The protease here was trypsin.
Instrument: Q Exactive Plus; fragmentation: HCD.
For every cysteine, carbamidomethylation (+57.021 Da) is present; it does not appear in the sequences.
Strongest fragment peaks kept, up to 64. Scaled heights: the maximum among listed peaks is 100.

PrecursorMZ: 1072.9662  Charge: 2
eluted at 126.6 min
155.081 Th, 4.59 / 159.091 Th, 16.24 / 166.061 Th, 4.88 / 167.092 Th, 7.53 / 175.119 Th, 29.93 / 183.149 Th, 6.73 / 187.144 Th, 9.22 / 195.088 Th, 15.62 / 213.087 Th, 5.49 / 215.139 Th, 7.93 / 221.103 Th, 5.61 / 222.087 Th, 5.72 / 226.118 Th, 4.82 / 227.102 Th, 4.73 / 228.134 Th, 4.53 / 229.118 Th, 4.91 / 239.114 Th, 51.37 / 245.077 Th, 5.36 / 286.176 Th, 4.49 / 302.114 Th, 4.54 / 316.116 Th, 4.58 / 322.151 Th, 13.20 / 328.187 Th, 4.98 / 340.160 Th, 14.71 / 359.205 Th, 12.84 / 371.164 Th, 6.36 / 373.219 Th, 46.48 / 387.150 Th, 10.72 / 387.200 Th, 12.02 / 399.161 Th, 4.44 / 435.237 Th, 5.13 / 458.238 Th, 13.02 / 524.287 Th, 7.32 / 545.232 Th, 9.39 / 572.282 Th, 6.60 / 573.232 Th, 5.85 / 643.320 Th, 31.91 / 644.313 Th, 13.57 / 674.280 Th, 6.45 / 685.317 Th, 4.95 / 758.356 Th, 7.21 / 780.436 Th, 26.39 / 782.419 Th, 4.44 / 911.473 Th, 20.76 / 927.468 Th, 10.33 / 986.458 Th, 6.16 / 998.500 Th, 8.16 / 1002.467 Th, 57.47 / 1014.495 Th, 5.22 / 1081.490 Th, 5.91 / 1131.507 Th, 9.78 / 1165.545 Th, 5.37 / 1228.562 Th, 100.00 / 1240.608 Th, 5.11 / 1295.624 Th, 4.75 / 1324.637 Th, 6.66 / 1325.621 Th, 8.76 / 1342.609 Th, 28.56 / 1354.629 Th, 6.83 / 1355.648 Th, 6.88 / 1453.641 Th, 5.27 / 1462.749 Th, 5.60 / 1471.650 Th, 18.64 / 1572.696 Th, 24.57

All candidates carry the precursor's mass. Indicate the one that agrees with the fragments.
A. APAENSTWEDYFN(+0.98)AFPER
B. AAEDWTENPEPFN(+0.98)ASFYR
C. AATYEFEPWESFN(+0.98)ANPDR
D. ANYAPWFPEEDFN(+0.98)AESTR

Answer B: AAEDWTENPEPFN(+0.98)ASFYR.

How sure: 98%
Annotated peaks:
Imm-W	159.091
y(1)	175.119
internal-PE	227.102
internal-ED	245.077
internal-DW	302.114
internal-AED	316.116
b(4)	387.150
a(5)	545.232
y(4)	572.282
b(5)	573.232
y(5)	643.320
b(6)	674.280
y(8)	1002.467
y(9)	1131.507
y(10)	1228.562
y(11)	1342.609
y(12)-H2O	1453.641
y(12)	1471.650
y(13)	1572.696